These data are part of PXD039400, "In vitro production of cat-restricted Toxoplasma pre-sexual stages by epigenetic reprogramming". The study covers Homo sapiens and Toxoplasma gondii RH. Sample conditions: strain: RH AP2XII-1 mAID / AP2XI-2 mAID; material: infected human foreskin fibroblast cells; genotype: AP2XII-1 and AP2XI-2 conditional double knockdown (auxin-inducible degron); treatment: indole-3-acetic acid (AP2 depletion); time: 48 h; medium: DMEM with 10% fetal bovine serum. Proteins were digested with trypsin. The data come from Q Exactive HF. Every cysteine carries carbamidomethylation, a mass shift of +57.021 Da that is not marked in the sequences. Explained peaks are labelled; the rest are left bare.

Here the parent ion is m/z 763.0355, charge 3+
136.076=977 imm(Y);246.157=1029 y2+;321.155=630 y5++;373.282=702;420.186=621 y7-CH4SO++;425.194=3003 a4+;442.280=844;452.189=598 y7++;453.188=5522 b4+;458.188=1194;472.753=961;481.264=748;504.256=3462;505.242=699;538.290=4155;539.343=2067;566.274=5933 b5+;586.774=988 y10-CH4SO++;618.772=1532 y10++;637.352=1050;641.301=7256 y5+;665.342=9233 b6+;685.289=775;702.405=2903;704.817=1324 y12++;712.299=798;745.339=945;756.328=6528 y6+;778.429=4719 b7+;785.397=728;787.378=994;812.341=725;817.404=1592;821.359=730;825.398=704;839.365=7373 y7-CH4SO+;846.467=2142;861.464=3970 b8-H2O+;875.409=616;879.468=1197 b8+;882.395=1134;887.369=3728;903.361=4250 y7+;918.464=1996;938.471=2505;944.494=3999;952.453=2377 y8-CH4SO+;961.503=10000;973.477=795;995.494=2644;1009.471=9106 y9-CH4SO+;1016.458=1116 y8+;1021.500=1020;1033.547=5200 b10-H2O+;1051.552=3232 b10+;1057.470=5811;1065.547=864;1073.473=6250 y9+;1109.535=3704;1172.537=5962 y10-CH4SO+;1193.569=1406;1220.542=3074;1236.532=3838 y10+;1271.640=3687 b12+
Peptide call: [Gln->pyro-Glu]-QFGHLVLTTAYGIM[Oxidation]DHEEAR (99%)
Modifications: cyclisation to pyroglutamate on the N-terminus and oxidation on M14
Elemental formula: C101H151N27O32S
Precursor mass error: +4.7 ppm
Explained intensity: 60%
Bonds covered: 12 of 19
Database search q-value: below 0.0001
Measured neutral mass: 2286.085 Da
Order not fixed by the main ion series: Q1-H4, T9-A10, H16-E18, A19-R20